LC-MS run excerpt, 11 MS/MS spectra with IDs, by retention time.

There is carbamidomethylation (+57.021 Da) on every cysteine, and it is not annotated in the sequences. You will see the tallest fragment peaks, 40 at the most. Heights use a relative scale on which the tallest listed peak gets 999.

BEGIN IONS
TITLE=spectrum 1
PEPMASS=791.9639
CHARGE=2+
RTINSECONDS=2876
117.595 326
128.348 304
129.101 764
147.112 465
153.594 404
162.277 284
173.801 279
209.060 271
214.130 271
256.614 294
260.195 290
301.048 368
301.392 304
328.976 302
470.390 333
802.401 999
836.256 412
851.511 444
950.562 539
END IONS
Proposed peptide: GRGPVATVLVQSGTLK
Match probability: 90%
Lower-ranked matches: none
Modifications: none
Formula: C69H123N21O21
Precursor error: -4.4 ppm
Bond coverage: 5 of 15
Source protein: Translation initiation factor IF-2 (infB, A0A0K2GJQ7)
Residues: 525-540
Observed mass: 1581.913 Da
Order taken from the database: G1-R2, G3-L9, Q11-T14
Peak identities:
ion	m/z
y1-H2O	129.10
y1	147.11
b2	214.13
y2	260.20
b9	851.51
b10	950.56

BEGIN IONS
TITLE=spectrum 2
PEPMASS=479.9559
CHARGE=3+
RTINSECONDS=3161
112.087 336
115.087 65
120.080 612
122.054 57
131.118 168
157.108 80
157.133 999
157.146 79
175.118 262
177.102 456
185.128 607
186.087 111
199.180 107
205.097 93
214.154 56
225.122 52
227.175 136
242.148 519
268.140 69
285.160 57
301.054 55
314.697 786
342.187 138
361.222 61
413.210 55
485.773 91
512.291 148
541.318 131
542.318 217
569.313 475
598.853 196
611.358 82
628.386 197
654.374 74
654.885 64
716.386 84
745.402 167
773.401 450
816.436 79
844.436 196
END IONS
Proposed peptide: IQILLNDPSLRR
Match probability: 90%
Lower-ranked matches: none
Modifications: none
Formula: C63H112N20O18
Precursor error: -0.3 ppm
Bond coverage: 5 of 11
Source protein: Putative Phosphatidylinositol alpha-mannosyltransferase (NITMOv2_3525, A0A0K2GH39)
Residues: 323-334
Observed mass: 1436.846 Da
Order taken from the database: I1-Q2, L5-D7, P8-R11
Peak identities:
ion	m/z
imm R-NH3	112.09
y1-H2O	157.11
y1	175.12
a2	214.15
b2-NH3	225.12
b2	242.15
y5++	314.70
y8++	485.77
y9++	542.32
y10++	598.85
y5-NH3	611.36
y5	628.39
y11-NH3++	654.37

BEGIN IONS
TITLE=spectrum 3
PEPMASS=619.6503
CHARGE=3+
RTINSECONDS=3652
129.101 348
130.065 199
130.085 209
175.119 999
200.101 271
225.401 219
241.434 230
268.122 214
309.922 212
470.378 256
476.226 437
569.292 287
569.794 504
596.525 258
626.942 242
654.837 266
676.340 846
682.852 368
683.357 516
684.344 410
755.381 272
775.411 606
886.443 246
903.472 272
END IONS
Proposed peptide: LASHAGFAQAQVSLWDR
Match probability: 90%
Lower-ranked matches: none
Modifications: none
Formula: C83H125N25O24
Precursor error: -2.1 ppm
Bond coverage: 7 of 16
Source protein: Putative Vitamin B12 transporter BtuB (NITMOv2_1830, A0A0K2GBC1)
Residues: 396-412
Observed mass: 1855.929 Da
Order taken from the database: L1-F7, Q9-A10, S13-L14, W15-D16
Peak identities:
ion	m/z
y1	175.12
internal AQ	200.10
y3	476.23
y5	676.34
b14-NH3++	682.85
b14-NH3++ isotope	683.36
b7	684.34
b8	755.38
y6	775.41
y7-NH3	886.44
y7	903.47

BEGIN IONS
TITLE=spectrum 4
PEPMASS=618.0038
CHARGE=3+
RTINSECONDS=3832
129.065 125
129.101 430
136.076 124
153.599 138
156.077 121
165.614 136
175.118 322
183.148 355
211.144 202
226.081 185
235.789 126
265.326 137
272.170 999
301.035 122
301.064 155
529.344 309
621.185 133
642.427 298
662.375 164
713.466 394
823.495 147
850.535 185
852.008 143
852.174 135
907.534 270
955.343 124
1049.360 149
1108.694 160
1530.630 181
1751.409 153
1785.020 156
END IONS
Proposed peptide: QNLSSSQSLGHALGLALR
Match probability: 90%
Lower-ranked matches: none
Modifications: none
Formula: C78H134N26O26
Precursor error: -3.6 ppm
Bond coverage: 5 of 17
Source protein: Putative Proteasome, alpha subunit (NITMOv2_0804, A0A0K2G8P9)
Residues: 169-186
Observed mass: 1850.990 Da
Order taken from the database: Q1-L9, G10-H11, G14-L17
Peak identities:
ion	m/z
y1	175.12
b2-NH3	226.08
y5	529.34
y6	642.43
y7	713.47
y9	907.53

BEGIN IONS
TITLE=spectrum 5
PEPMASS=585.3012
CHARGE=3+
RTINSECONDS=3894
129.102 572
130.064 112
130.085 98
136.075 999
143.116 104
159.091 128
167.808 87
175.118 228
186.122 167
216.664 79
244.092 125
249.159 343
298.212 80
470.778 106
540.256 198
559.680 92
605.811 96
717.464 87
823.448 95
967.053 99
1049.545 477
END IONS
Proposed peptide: YLDQGKPEGLIMFSR
Match probability: 90%
Lower-ranked matches: none
Modifications: none
Formula: C79H124N20O23S
Precursor error: -2.9 ppm
Bond coverage: 4 of 14
Source protein: Glutathionylspermidine synthase pre-ATP-grasp-like domain-containing protein (NITMOv2_4077, A0A0K2GHR0)
Residues: 101-115
Observed mass: 1752.882 Da
Order taken from the database: Y1-K6, P7-E8, G9-I11, M12-S14
Peak identities:
ion	m/z
imm Y	136.08
y1	175.12
internal GK	186.12
internal DQ	244.09
a2	249.16
y4	540.26
y7	823.45
y9	1049.55

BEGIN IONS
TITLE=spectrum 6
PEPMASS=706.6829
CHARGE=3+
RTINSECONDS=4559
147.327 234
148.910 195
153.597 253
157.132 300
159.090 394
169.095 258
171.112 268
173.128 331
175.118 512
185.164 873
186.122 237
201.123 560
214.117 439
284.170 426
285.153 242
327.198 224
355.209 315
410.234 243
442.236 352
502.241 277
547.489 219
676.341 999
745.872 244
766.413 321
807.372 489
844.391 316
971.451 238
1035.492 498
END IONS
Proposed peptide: IPVNVQDM(ox)GIDLMSFSAHK
Match probability: 90%
Lower-ranked matches: none
Modifications: oxidation on M8
Formula: C92H148N24O29S2
Precursor error: -0.8 ppm
Bond coverage: 7 of 18
Source protein: Cysteine desulfurase IscS (iscS, A0A0K2GIC1)
Residues: 187-205
Observed mass: 2117.027 Da
Order taken from the database: I1-D7, M8-I10, D11-L12, S14-F15, H18-K19
Peak identities:
ion	m/z
y2	284.17
y3	355.21
y4	442.24
y6	676.34
b7	766.41
y7	807.37
y9	1035.49

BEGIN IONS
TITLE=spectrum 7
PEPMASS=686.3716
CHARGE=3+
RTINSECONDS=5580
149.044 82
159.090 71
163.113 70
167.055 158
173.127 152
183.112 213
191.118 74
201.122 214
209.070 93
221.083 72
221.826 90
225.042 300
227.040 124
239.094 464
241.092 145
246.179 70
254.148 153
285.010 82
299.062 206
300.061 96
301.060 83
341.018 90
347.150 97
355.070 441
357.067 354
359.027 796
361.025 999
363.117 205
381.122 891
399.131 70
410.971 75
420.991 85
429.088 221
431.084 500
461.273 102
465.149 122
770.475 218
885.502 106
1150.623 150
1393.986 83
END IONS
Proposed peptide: LSAFFDILHQDPVLSQVK
Match probability: 90%
Lower-ranked matches: none
Modifications: none
Formula: C96H149N23O27
Precursor error: -3.1 ppm
Bond coverage: 6 of 17
Source protein: Glycogen operon protein GlgX-like protein (glgX, A0A0K2GH55)
Residues: 369-386
Observed mass: 2056.093 Da
Order taken from the database: L1-S2, A3-L8, H9-Q10, P12-L14, S15-Q16, V17-K18
Peak identities:
ion	m/z
a2	173.13
b2-H2O	183.11
b2	201.12
y2	246.18
b3-H2O	254.15
y4	461.27
y7	770.48
y8	885.50
y10	1150.62

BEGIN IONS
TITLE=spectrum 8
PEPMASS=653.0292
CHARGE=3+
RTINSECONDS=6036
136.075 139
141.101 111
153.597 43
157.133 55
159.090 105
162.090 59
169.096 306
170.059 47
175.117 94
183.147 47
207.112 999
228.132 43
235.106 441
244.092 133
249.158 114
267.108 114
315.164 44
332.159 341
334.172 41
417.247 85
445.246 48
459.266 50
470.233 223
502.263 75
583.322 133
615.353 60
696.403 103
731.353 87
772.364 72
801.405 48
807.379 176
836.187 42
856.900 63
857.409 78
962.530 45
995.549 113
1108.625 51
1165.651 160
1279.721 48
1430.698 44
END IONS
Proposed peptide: SFLPAYIGLGEILIHEGK
Match probability: 90%
Lower-ranked matches: none
Modifications: none
Formula: C93H145N21O25
Precursor error: -3.2 ppm
Bond coverage: 8 of 17
Source protein: Uncharacterized protein (NITMOv2_0971, A0A0K2G8Y3)
Residues: 264-281
Observed mass: 1956.066 Da
Order taken from the database: S1-F2, L3-P4, A5-I7, G10-I12, H15-K18
Peak identities:
ion	m/z
imm Y	136.08
internal PA-CO	141.10
internal PA	169.10
a2	207.11
internal GLG	228.13
b2	235.11
internal HE	267.11
y3-H2O	315.16
internal PAY	332.16
internal YIG	334.17
a4	417.25
b4	445.25
y4	470.23
internal PAYIG	502.26
y5	583.32
y6	696.40
b9	962.53
y9	995.55
y10	1108.63
y11	1165.65

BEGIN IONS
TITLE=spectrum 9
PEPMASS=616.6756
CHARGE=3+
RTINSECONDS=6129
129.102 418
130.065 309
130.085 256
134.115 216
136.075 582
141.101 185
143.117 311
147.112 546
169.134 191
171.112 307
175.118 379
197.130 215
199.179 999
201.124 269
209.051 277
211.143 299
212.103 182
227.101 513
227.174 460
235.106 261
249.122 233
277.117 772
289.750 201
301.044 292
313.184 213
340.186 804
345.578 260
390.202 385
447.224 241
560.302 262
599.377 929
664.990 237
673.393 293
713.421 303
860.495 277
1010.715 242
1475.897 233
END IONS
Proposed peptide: IIFELGLSDFNPELIK
Match probability: 90%
Lower-ranked matches: none
Modifications: none
Formula: C88H138N18O25
Precursor error: -1.7 ppm
Bond coverage: 6 of 15
Source protein: Ribonuclease Y (rny, A0A0K2GHX4)
Residues: 319-334
Observed mass: 1847.005 Da
Order taken from the database: F3-G6, L7-D9, P12-I15
Peak identities:
ion	m/z
y1-H2O	129.10
y1-NH3	130.09
y1	147.11
a2	199.18
b2	227.17
internal PEL	340.19
internal IFE	390.20
internal FELG	447.22
y5	599.38
b6	673.39
y6	713.42
y7	860.50

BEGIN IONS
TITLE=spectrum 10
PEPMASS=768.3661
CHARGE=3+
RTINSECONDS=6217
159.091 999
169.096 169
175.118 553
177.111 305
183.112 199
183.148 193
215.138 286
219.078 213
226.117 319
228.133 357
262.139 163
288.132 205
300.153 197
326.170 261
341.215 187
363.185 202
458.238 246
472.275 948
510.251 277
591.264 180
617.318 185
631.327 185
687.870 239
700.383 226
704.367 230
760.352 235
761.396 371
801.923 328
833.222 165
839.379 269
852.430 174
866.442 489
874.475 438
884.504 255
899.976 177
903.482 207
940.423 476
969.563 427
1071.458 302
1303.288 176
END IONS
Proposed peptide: LSEFNITWLQMTAEEFSEK
Match probability: 90%
Lower-ranked matches: none
Modifications: none
Formula: C104H155N23O34S
Precursor error: -2.7 ppm
Bond coverage: 6 of 18
Source protein: Novel STAND NTPase 5 domain-containing protein (NITMOv2_0746, A0A0K2G995)
Residues: 263-281
Observed mass: 2302.076 Da
Order taken from the database: L1-I6, T7-Q10, A13-E15, S17-K19
Peak identities:
ion	m/z
imm W	159.09
b2-H2O	183.11
y3	363.19
y4	510.25
y10-H2O++	591.26
b6	704.37
y7	839.38
y8	940.42
y9	1071.46

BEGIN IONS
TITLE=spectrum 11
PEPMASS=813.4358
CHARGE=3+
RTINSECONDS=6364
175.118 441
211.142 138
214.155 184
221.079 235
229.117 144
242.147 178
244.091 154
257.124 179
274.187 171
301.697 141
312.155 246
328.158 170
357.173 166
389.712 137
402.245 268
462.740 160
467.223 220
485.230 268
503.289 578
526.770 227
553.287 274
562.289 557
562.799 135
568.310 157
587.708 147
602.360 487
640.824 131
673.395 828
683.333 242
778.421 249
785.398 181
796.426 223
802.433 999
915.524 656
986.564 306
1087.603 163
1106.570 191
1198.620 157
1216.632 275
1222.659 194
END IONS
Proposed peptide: QLDQPTIQQAVETAIEAVTQVR
Match probability: 90%
Lower-ranked matches: none
Modifications: none
Formula: C104H176N30O37
Precursor error: +1.8 ppm
Bond coverage: 16 of 21
Source protein: tRNA pseudouridine synthase A (truA, A0A0K2GGW5)
Residues: 21-42
Observed mass: 2437.286 Da
Order taken from the database: Q1-L2, P5-T6, Q8-V11
Peak identities:
ion	m/z
y1	175.12
a2	214.16
internal LD	229.12
b2	242.15
internal DQ	244.09
internal QQ	257.12
y2	274.19
internal QQA	328.16
b3	357.17
y3	402.25
b4-H2O	467.22
b4	485.23
y4	503.29
y5	602.36
y6	673.40
b6	683.33
b7-H2O	778.42
y7-NH3	785.40
b7	796.43
y7	802.43
y8	915.52
y9	986.56
y10	1087.60
y11-H2O	1198.62
y11	1216.63
b11	1222.66

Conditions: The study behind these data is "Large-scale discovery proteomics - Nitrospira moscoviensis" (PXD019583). In terms of species, the sample is from Nitrospira moscoviensis. Soluble proteins: bead/sonication lysis, TCA precipitation, urea, DTT/IAM, trypsin, high pH RP fractionation (8 fractions). Membranes: French press, ultracentrifugation, DDM solubilisation, LysC/trypsin/chymotrypsin digests, Oasis HLB. Nano-LC DDA on Q Exactive Plus, duplicate injections. Recorded for this sample: run type: fraction series; strain: M-1; genome: NZ_CP011801.1; material: cells; medium: NOB mineral salts medium with nitrite; setting: membrane bioreactor, steady state; extract: soluble protein fraction, high pH reversed-phase fractionated; fraction: high pH fraction 7. Protease: trypsin.